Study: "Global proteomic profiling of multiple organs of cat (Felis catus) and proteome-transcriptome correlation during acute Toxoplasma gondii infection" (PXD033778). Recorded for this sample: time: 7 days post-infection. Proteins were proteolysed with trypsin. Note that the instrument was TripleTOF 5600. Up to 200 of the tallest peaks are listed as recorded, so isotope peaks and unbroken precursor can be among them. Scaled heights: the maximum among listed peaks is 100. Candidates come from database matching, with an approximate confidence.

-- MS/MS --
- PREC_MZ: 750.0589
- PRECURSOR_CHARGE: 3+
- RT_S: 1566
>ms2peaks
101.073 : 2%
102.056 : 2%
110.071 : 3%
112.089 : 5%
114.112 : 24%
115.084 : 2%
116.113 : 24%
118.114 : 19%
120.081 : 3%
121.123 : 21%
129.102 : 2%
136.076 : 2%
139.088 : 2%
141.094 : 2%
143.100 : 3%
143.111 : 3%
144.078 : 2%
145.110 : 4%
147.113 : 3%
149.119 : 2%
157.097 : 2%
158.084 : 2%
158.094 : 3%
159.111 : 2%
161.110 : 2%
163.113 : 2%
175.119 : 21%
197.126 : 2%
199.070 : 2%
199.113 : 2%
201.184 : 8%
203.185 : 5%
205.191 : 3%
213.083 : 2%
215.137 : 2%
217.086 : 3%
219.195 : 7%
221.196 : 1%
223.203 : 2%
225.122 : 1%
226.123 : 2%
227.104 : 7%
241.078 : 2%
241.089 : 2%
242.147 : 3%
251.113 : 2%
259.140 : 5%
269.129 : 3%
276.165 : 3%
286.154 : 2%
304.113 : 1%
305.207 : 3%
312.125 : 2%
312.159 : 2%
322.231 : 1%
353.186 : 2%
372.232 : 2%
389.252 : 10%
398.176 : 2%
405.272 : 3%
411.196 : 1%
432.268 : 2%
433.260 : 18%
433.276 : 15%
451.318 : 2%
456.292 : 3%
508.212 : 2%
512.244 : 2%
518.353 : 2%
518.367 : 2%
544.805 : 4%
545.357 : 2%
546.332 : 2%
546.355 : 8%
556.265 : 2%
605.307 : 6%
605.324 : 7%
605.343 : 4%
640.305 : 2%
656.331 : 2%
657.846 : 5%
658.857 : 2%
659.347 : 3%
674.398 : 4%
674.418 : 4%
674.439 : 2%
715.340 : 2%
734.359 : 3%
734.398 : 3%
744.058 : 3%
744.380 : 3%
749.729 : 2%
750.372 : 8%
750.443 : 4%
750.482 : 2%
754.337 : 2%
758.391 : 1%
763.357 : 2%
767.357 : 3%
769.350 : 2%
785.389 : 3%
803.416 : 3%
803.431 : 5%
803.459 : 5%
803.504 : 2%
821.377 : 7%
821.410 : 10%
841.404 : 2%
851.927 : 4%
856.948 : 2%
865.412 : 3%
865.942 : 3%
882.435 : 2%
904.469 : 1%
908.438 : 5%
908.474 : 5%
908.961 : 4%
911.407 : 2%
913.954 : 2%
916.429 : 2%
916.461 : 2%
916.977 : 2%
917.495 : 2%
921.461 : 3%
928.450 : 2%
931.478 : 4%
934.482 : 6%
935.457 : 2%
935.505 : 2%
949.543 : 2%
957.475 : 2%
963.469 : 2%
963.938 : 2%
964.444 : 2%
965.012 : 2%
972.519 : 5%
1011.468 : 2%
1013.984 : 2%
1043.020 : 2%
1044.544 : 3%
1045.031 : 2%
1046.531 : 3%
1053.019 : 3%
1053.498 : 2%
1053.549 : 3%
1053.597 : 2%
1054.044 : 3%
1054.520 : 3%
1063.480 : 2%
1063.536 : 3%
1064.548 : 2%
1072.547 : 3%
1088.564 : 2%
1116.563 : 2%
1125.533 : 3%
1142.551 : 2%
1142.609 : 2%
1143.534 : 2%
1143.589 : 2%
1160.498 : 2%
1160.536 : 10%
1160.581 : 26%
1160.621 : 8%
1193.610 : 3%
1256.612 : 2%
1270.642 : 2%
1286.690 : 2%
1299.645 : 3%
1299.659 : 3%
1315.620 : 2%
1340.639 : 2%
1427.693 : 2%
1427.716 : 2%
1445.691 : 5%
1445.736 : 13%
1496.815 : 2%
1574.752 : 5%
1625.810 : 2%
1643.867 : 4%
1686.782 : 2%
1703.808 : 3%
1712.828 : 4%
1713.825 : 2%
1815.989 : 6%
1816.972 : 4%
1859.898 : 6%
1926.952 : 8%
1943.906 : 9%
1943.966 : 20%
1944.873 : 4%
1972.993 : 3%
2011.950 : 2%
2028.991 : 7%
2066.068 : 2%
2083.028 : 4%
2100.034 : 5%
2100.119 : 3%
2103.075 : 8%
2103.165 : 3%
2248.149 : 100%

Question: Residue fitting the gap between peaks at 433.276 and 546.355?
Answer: The step is 113.079; leucine or isoleucine (L/I) has residue mass 113.084 and matches it.

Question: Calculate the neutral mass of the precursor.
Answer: Neutral mass = 3 × (m/z − 1.00728) = 2247.155 Da.

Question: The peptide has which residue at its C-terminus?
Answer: Arginine, R.

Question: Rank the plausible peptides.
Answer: (+304.21)-QLQEERPELSESELTR, probability 99%

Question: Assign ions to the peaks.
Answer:
102.056	immonium E
112.089	immonium R-NH3
114.112	reporter ion
116.113	reporter ion
118.114	reporter ion
121.123	reporter ion
158.094	y1-NH3
175.119	y1
259.140	y2-NH3
276.165	y2
304.113	int SES
372.232	y3-NH3
389.252	y3
405.272	a1
433.276	b1
512.244	int EERP
518.353	a2
544.805	b6^2
546.355	b2
556.265	int PELSE
605.324	y5
657.846	b8^2
674.418	b3
734.359	y6
744.058	prec-H2O^3
744.380	prec-NH3^3
803.459	b4
821.410	y7
851.927	y14^2
856.948	b12-H2O^2
865.942	b12^2
908.474	y15^2
916.461	y8-H2O
921.461	b13-H2O^2
934.482	y8
1063.536	y9
1064.548	y9 M+1
1142.551	y10-H2O
1143.534	y10-NH3
1160.581	y10
1299.659	y11-NH3
1427.716	y12-H2O
1445.736	y12
1496.815	b10-H2O
1574.752	y13
1643.867	b11
1859.898	b13
1972.993	b14